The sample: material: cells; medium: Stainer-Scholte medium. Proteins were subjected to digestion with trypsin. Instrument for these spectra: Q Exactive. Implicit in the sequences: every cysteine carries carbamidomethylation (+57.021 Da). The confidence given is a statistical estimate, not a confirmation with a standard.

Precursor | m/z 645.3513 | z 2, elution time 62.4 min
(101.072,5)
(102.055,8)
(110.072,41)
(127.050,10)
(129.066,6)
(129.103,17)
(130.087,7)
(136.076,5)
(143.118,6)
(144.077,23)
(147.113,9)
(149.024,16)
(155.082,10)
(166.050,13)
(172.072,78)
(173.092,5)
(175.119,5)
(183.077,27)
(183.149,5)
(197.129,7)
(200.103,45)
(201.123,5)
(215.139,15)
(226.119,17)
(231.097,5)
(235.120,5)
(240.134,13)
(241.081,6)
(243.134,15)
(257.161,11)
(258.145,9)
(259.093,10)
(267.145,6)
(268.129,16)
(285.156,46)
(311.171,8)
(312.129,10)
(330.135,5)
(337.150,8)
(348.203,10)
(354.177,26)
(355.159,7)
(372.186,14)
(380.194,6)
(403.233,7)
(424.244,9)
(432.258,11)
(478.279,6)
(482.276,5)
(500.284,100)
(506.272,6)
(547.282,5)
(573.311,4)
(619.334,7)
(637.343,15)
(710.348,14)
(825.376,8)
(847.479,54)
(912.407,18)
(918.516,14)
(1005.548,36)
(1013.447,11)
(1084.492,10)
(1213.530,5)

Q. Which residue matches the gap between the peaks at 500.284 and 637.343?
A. The gap equals 137.059 and corresponds to histidine (H), which has a residue mass of 137.059.

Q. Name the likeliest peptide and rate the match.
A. NGLSAPLHPGAQK [very high, 99%]

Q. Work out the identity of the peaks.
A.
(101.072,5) immonium Q
(102.055,8) none
(110.072,41) immonium H
(127.050,10) none
(129.066,6) internal GA
(129.103,17) y1-H2O
(130.087,7) y1-NH3
(136.076,5) none
(143.118,6) none
(144.077,23) a2
(147.113,9) y1
(149.024,16) none
(155.082,10) internal PG
(166.050,13) none
(172.072,78) b2
(173.092,5) none
(175.119,5) none
(183.077,27) none
(183.149,5) none
(197.129,7) none
(200.103,45) internal AQ
(201.123,5) internal LS
(215.139,15) none
(226.119,17) internal PGA
(231.097,5) none
(235.120,5) internal HP
(240.134,13) none
(241.081,6) none
(243.134,15) none
(257.161,11) a3
(258.145,9) y2-NH3
(259.093,10) none
(267.145,6) b3-H2O
(268.129,16) b3-NH3
(285.156,46) b3
(311.171,8) none
(312.129,10) none
(330.135,5) none
(337.150,8) none
(348.203,10) internal PLH
(354.177,26) b4-H2O
(355.159,7) b4-NH3
(372.186,14) b4
(380.194,6) none
(403.233,7) y4
(424.244,9) y8^2
(432.258,11) none
(478.279,6) none
(482.276,5) none
(500.284,100) y5
(506.272,6) none
(547.282,5) none
(573.311,4) internal PLHPGA
(619.334,7) none
(637.343,15) y6
(710.348,14) none
(825.376,8) none
(847.479,54) y8
(912.407,18) none
(918.516,14) y9
(1005.548,36) y10
(1013.447,11) none
(1084.492,10) none
(1213.530,5) none

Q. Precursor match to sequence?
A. Calculated m/z: 645.3517; error: -0.6 ppm.

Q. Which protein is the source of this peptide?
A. TRAP transporter solute receptor, TAXI family (L490_3055, A0ABR4RBG6), residues 314 to 326.

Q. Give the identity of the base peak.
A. The ion at m/z 500.284 is y5, corresponding to the last 5 residues (PGAQK), charge 1+.